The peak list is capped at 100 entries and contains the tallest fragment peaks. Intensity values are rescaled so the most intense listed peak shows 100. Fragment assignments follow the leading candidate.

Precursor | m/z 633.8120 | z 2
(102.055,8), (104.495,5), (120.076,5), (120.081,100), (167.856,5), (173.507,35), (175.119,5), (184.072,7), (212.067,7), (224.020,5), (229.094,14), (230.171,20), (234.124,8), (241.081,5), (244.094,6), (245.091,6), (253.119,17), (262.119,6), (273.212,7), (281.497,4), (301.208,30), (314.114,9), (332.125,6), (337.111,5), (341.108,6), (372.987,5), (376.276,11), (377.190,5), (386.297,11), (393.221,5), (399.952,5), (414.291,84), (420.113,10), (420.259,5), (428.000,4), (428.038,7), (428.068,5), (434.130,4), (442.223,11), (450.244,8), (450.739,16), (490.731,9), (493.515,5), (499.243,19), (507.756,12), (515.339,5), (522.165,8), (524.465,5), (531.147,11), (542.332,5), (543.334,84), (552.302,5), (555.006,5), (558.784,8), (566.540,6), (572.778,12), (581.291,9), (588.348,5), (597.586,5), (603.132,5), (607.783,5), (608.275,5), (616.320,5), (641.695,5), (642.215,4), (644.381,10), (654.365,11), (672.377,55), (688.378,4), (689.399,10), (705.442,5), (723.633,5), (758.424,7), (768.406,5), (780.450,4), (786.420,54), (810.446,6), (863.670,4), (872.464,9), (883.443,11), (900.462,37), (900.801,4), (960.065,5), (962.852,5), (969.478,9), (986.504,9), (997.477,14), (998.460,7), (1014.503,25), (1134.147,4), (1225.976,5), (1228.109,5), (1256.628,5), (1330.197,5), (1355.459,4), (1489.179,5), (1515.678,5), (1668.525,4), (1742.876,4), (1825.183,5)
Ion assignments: 120.081 is immonium F, 414.291 is b2, 543.334 is b3, 672.377 is b4, 786.420 is b5, 900.462 is b6, 301.208 is b1, 1014.503 is b7, 230.171 is whole tag, 253.119 is y2, 997.477 is b7-17, 229.094 is int. NN, 386.297 is a2, 883.443 is b6-17, 654.365 is b4-18, 644.381 is a4, 872.464 is a6, 986.504 is a7, 102.055 is immonium E, 234.124 is int. NF-28, 758.424 is a5, 273.212 is a1, 262.119 is int. NF, 244.094 is int. EN, 768.406 is b5-18, 515.339 is a3
Candidate peptides:
1. [+229.1629]-ALEENNNFS (possible, 50%)
2. [+229.1629]-AIEENNNFS (possible, 50%)
Precursor neutral mass: 1265.609 Da

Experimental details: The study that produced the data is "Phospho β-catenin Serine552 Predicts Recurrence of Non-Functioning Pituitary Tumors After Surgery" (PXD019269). Derived from Homo sapiens. The sample: material: pituitary tumour tissue; clinical group: non-functioning pituitary tumour; extract: TiO2 phosphopeptide enrichment; tmt channels: non-invasive/non-recurrent (126), invasive (127, 129), recurrent (130); fraction: bRPLC fraction 8. Cleavage enzyme: trypsin. Fragmentation: HCD; instrument: LTQ Orbitrap.